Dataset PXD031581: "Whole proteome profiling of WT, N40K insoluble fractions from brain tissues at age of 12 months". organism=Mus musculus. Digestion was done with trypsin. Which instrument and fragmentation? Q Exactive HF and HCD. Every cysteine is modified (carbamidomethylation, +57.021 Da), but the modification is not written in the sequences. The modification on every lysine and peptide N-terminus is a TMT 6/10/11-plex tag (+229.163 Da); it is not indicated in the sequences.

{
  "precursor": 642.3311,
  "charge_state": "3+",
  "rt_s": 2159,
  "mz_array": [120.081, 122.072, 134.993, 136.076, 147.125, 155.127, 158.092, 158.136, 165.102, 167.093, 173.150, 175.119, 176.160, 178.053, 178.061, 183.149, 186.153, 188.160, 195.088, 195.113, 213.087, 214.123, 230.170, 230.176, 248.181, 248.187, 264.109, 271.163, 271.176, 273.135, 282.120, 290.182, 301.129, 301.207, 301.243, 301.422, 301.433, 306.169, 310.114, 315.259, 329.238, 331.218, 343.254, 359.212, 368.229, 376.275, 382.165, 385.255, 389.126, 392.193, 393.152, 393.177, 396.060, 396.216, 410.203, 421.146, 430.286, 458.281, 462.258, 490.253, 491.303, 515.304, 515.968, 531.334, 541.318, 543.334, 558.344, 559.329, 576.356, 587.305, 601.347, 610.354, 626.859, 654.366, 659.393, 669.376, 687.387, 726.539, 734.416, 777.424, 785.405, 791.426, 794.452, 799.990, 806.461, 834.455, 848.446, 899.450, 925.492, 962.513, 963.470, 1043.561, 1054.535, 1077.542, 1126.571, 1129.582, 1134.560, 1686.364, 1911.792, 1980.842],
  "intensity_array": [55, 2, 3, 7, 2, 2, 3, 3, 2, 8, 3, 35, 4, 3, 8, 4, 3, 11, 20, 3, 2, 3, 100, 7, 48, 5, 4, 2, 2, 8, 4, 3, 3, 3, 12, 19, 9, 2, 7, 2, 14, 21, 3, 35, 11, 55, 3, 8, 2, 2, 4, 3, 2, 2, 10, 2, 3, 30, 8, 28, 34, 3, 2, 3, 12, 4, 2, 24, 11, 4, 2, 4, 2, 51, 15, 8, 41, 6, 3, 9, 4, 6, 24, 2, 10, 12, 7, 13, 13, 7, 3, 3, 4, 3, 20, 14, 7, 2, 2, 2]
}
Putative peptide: VETQFQN[+0.9840]GHYDK
Chance of being right: 0.99
Other possibilities: n/a
Monoisotopic mass: 1923.9732 Da; Intensity explained: 49%; Backbone bonds with an ion: 11 of 11; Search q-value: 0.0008; From protein: Acetyl-CoA carboxylase 1 (Acaca, Q5SWU9); Location: 996-1007; Observed mass: 1923.971 Da; Order taken from the database: none
Fragment annotation: 120.081 [imm(F)], 136.076 [imm(Y)], 230.170 [whole tag], 301.243 [a1], 310.114 [internal N[+0.9840]GH], 329.238 [b1], 376.275 [y1], 396.216 [y4^2+], 430.286 [a2], 458.281 [b2], 491.303 [y2], 531.334 [a3], 541.318 [b3-H2O], 559.329 [b3], 654.366 [y3], 659.393 [a4], 669.376 [b4-H2O], 687.387 [b4], 791.426 [y4], 806.461 [a5], 834.455 [b5], 848.446 [y5], 962.513 [b6], 963.470 [y6], 1077.542 [b7], 1134.560 [b8]